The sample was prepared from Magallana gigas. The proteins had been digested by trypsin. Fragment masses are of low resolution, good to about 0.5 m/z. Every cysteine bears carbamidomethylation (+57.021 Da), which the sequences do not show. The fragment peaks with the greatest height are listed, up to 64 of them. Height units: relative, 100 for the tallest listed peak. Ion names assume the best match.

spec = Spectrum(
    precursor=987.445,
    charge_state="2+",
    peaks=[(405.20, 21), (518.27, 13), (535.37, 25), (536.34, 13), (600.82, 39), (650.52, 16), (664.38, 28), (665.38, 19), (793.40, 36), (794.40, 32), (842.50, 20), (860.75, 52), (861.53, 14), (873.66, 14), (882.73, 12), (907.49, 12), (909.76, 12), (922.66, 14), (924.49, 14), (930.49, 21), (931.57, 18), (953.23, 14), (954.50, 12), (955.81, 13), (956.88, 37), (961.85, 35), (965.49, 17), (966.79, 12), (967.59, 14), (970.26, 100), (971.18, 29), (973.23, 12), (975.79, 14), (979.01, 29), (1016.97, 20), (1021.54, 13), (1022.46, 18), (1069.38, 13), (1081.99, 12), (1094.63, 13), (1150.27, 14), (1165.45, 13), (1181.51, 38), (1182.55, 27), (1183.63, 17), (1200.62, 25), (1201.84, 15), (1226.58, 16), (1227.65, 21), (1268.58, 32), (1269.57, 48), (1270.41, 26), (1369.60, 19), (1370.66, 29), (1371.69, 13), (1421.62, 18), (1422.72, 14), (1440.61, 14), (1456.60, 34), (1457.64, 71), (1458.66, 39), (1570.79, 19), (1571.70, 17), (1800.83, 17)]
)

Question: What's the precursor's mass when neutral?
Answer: The expression (m/z − 1.00728) × 2 evaluates to 1972.875 Da.

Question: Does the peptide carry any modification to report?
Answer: None to report.

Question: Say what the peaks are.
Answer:
535.37	y4
664.38	y5 +E
1021.54	y8 +DLE
1181.51	y9 +C
1268.58	y10 +S
1369.60	y11 +T
1456.60	y12 +S
405.20	b3 +MCL
518.27	b4 +L
1421.62	b12-H2O
793.40	y6 or b7
1182.55	y9+i
1422.72	b12-H2O+i

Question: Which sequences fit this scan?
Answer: MCLLSTSCDLEENFVR (confident)

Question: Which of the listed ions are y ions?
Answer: y4, y5, y8, y9, y10, y11 and y12.

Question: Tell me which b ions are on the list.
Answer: b3 and b4.